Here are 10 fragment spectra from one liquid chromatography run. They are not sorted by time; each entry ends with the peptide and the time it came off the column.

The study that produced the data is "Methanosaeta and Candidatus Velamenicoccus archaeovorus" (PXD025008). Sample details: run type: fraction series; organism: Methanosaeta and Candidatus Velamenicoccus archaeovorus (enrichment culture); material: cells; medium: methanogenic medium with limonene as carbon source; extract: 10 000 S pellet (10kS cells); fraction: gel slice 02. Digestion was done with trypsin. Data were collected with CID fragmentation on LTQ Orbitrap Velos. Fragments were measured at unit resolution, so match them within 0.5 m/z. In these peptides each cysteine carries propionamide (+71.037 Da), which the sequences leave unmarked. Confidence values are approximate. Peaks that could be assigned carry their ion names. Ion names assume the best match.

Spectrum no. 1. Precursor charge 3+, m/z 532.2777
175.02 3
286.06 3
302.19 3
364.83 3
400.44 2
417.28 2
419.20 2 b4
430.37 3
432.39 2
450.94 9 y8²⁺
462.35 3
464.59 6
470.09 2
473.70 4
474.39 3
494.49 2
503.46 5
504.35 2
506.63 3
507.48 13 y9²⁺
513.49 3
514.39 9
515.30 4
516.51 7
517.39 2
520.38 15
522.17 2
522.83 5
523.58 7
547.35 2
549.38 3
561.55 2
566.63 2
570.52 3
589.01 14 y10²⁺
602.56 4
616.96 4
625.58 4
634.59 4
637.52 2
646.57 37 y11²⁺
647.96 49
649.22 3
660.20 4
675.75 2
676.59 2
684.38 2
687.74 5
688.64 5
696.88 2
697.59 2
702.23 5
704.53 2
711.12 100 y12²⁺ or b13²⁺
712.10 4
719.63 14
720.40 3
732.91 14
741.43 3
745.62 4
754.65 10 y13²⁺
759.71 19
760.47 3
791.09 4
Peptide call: SSEDYLTALGNLRR
Conf.: 0.99
Retention time: 53.2 min

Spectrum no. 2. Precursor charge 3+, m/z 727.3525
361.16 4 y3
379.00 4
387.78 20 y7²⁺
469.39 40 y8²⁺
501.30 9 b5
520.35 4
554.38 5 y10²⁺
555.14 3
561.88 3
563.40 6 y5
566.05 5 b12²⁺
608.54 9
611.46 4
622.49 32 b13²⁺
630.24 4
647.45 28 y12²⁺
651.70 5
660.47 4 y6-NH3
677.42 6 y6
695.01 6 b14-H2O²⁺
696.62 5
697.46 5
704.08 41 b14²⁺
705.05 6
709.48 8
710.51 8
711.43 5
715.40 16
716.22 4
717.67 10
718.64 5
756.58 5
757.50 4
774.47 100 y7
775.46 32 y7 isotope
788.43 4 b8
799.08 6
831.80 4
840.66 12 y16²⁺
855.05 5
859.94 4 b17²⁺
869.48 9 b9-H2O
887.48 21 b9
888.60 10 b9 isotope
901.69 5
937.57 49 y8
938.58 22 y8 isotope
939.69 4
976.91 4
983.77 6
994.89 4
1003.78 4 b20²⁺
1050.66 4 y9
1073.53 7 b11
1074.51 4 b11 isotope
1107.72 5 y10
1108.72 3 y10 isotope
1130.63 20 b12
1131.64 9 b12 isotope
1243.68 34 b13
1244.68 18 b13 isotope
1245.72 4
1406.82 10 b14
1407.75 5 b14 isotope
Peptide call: SQDGLSEAVGEGIYPNTTSVR
Conf.: 0.99
Retention time: 49.4 min

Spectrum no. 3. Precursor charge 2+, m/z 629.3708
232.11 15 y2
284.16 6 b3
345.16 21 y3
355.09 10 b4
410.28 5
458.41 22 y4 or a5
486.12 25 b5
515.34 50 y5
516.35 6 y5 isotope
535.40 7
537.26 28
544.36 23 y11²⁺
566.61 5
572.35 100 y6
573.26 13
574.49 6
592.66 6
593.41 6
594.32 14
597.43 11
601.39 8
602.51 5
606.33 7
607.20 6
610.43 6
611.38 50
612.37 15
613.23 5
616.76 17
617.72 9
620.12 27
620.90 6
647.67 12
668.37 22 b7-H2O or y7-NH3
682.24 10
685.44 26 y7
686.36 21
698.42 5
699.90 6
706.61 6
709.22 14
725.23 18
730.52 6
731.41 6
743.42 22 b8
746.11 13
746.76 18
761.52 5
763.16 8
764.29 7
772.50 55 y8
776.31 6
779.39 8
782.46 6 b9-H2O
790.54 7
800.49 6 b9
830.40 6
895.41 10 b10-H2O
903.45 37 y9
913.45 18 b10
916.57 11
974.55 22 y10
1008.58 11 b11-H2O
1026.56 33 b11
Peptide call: GILAMSIGGILGR
Conf.: 0.99
Retention time: 71.1 min

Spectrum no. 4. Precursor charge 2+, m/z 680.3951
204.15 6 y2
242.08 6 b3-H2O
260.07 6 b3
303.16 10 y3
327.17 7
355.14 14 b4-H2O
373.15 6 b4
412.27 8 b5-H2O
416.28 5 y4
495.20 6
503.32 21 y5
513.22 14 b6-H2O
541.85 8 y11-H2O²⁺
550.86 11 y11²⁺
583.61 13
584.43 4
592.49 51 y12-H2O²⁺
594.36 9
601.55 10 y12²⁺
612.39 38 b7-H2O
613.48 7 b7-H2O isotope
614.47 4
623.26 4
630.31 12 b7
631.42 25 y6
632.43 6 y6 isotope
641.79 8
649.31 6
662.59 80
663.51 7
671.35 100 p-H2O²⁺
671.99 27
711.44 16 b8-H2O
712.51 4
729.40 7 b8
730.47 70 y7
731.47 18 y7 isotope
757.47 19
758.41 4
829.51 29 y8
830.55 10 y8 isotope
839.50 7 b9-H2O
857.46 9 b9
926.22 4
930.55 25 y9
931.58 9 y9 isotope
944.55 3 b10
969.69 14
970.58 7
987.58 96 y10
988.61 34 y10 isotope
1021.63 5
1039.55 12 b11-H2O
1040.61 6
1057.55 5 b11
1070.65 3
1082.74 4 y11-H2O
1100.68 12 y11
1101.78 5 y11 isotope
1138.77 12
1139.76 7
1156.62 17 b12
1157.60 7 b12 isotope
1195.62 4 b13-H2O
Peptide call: TGTIGTVVQSIVGK
Conf.: 0.99
Retention time: 57.7 min

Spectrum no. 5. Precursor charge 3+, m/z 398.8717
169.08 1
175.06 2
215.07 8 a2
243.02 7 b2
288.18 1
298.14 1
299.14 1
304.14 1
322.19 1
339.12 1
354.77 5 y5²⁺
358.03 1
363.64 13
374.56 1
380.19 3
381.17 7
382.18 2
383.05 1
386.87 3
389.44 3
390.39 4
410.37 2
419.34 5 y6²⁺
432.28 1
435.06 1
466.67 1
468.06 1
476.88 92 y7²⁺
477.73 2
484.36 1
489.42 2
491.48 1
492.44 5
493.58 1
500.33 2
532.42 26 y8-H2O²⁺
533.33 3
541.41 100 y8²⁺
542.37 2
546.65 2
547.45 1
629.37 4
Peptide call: IEDEYLKER
Conf.: 0.99
Retention time: 26.5 min

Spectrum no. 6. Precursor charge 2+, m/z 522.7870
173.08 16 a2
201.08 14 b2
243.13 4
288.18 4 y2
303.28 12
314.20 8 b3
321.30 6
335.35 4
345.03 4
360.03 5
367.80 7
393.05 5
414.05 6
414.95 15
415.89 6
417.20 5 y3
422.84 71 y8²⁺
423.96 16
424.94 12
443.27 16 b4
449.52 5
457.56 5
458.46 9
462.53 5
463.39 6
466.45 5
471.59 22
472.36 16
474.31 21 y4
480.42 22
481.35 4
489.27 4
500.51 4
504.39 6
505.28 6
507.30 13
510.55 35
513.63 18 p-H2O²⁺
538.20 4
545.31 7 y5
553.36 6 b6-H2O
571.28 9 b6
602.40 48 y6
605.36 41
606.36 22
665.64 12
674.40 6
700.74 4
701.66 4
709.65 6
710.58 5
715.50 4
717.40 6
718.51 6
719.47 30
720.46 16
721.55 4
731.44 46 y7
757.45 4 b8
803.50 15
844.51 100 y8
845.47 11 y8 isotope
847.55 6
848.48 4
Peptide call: TVIEGAGELR
Conf.: 0.99
Retention time: 29.7 min

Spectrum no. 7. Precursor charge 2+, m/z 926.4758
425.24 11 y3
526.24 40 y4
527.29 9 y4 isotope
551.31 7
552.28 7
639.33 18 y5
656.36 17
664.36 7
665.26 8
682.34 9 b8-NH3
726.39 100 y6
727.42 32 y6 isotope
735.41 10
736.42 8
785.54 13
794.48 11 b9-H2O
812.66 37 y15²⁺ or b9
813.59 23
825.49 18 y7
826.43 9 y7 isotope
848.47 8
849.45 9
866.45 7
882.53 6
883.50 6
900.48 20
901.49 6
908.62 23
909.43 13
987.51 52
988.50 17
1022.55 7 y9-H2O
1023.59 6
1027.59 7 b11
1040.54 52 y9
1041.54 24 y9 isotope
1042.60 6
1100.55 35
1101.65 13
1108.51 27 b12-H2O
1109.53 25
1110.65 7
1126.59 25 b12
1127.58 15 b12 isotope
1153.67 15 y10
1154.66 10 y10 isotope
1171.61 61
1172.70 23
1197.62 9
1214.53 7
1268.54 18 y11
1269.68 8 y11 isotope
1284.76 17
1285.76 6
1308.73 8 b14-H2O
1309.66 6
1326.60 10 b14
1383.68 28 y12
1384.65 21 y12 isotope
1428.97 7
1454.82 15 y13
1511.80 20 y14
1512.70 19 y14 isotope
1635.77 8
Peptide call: GGILGADDINTVSLTYSR
Conf.: 0.99
Retention time: 59.3 min

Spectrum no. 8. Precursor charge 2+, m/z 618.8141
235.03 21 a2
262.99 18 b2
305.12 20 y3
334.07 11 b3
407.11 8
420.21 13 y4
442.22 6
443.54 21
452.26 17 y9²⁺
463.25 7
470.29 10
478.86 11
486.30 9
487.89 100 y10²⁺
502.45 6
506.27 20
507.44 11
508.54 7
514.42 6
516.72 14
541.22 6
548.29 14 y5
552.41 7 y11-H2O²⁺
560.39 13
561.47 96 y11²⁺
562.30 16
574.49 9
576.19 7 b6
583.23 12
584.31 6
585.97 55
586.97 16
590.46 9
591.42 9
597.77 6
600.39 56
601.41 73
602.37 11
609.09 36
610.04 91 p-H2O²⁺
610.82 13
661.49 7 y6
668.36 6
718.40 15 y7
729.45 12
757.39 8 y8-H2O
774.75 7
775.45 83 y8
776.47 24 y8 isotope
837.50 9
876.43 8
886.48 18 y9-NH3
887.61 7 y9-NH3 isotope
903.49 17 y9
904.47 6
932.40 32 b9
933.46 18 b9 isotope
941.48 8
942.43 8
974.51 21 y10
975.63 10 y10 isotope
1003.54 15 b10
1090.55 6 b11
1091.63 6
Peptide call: DFAQGGLKDASK
Conf.: 0.99
Retention time: 23.9 min

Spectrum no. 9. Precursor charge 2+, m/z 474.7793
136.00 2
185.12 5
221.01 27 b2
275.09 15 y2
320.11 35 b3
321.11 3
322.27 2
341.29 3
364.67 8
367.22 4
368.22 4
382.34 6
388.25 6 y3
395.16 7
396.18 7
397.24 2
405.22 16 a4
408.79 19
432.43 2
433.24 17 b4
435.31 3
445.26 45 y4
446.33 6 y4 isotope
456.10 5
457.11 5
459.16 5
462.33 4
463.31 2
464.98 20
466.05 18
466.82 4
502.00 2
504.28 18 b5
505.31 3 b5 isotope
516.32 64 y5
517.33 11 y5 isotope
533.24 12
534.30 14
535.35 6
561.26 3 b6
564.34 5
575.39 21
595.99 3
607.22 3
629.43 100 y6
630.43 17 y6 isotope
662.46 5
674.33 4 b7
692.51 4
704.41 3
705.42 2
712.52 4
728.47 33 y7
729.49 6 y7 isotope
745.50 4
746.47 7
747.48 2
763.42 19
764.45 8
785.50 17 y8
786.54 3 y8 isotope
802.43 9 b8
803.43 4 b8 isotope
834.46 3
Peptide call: YGVLAGLQK
Conf.: 0.99
Retention time: 37.3 min

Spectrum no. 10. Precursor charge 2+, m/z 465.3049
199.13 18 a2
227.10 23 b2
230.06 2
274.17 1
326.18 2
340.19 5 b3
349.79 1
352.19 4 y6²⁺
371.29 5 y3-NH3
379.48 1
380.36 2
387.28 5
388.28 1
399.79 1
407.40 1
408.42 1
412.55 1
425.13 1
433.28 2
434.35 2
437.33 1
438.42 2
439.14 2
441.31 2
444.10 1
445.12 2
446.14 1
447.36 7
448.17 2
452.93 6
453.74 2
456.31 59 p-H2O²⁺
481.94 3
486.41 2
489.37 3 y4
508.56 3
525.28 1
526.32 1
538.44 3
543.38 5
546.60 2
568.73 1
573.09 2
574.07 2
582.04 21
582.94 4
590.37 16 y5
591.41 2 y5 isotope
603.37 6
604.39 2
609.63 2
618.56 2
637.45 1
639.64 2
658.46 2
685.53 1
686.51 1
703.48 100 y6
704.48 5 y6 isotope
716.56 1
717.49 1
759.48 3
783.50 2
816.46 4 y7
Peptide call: IIITTIQK
Conf.: 0.99
Retention time: 31.1 min